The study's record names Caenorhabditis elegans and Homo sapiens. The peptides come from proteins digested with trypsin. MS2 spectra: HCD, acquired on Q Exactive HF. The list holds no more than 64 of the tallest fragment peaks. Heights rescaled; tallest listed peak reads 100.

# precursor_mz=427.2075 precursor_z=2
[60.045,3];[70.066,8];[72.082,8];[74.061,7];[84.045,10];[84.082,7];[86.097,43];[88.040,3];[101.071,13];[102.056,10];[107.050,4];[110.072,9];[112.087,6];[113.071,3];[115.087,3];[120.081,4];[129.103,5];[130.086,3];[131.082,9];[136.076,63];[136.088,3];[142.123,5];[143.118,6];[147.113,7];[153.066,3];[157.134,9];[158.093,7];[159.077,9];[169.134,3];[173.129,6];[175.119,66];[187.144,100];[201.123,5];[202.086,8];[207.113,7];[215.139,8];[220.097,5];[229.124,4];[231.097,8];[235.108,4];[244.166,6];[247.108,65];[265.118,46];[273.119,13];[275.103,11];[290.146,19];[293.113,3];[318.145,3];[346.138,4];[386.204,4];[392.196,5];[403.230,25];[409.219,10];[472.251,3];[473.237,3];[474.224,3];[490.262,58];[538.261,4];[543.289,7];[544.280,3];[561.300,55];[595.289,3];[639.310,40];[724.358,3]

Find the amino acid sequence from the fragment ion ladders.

Precursor (2+) at m/z 427.2075: neutral mass 852.400 Da.

y ladder (C-terminus first), start = water + proton (19.018):
y1 175.119: +156.101 = R
y2 290.146: +115.027 = D
y3 403.230: +113.084 = L/I
y4 490.262: +87.032 = S
y5 561.300: +71.038 = A
y6 724.358: +163.058 = Y
How far from the last y ion to MH+? 129.05 = E

The matched peptide reads EYASLDR and has a calculated mass of 852.398 Da. The masses do not tell L from I, so that choice is not read from the ladders.

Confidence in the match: 0.99
Labelled peaks:
60.045,Imm-S
84.045,Imm-E-H2O
86.097,Imm-L/I
88.040,Imm-D
102.056,a1
112.087,Imm-R-NH3
131.082,internal AS-CO
136.076,Imm-Y
158.093,y1-NH3
159.077,internal AS
173.129,internal SL-CO
175.119,y1
201.123,internal SL
207.113,internal YA-CO
235.108,internal YA
265.118,a2
273.119,y2-NH3
275.103,b2-H2O
290.146,y2
293.113,b2
346.138,b3-H2O
386.204,y3-NH3
403.230,y3
472.251,y4-H2O
473.237,y4-NH3
490.262,y4
543.289,y5-H2O
561.300,y5
724.358,y6